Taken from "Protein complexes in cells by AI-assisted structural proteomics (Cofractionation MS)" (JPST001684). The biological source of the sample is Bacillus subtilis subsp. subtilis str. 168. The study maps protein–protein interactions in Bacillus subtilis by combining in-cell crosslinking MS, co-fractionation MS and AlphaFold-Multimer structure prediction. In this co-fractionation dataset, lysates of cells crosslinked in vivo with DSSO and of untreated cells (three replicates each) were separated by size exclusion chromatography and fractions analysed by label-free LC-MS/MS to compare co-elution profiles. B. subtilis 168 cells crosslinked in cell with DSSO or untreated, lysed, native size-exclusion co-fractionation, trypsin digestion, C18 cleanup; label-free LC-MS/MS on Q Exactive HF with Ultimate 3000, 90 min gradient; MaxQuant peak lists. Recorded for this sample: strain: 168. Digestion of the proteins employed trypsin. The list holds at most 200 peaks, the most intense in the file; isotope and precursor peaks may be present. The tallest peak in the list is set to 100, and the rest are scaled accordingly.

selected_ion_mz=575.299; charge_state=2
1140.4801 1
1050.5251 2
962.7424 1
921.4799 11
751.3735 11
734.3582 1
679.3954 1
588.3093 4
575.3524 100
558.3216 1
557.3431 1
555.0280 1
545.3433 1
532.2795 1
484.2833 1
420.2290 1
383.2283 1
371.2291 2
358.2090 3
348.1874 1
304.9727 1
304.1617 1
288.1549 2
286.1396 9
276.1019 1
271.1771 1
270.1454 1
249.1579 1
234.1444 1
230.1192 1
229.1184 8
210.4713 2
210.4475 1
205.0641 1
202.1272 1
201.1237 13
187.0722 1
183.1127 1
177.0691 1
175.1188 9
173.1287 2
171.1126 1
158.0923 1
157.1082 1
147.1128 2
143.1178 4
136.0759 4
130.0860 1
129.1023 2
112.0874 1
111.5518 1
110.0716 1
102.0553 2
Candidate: VEGIYGNIER (99%)
Mods: none | Monoisotopic mass: 1148.5826 Da | Explained intensity: 38% | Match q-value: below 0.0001 | Taxon: Bacillus subtilis | Observed mass: 1148.583 Da
Peak assignments: y_1 (175.1188); y_2 (304.1617); y_5 (588.3093); y_6 (751.3735); y_8 (921.4799); y_9 (1050.5251); b_2 (229.1184); b_3 (286.1396); y_1-H2O (157.1082); y_1-NH3 (158.0923); a_2 (201.1237); internal GI-CO (143.1178); internal GI (171.1126); internal EG (187.0722); immonium E (102.0553); immonium R-NH3 (112.0874); immonium Y (136.0759); a_2+i (202.1272); b_2+i (230.1192)